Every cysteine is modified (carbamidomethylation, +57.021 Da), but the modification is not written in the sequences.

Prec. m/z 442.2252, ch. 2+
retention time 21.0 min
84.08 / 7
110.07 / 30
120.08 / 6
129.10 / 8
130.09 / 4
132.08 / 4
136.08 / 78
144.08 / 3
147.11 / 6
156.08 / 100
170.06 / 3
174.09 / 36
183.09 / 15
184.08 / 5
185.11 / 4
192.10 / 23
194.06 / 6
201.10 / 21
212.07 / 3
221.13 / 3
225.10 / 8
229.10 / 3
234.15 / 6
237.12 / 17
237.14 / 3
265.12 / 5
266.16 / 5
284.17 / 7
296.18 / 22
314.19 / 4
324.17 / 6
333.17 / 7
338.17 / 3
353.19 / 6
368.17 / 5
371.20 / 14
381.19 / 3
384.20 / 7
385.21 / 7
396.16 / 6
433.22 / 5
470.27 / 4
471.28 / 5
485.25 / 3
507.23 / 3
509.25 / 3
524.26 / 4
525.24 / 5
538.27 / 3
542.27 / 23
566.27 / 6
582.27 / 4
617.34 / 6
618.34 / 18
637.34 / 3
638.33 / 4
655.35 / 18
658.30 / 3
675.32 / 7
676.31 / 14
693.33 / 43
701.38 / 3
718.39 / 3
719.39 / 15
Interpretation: [Acetyl]-WLGSNHK (medium, 80%); [Acetyl]-WLGNSHK (very low, 5%)
Two adjacent residues could be the other way round.
Measured neutral mass: 882.436 Da
Peak labels (top candidate): 84.08 Imm-K-NH3, 110.07 Imm-H, 129.10 y1-H2O, 130.09 y1-NH3, 147.11 y1, 201.10 a1, 229.10 b1, 266.16 y2-H2O, 284.17 y2, 314.19 a2, 324.17 b2-H2O, 371.20 a3, 381.19 b3-H2O, 396.16 internal-GSNH, 433.22 parent-H2O 2+, 485.25 y4, 524.26 y5-H2O, 525.24 y5-NH3, 542.27 y5, 582.27 b5-H2O, 637.34 y6-H2O, 638.33 y6-NH3, 655.35 y6

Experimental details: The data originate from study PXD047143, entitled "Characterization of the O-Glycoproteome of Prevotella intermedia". Source species: Prevotella intermedia ATCC 25611 = DSM 20706. Sample details: strain: ATCC 25611. Proteins were proteolysed with trypsin. MS/MS acquired on Orbitrap Fusion Lumos.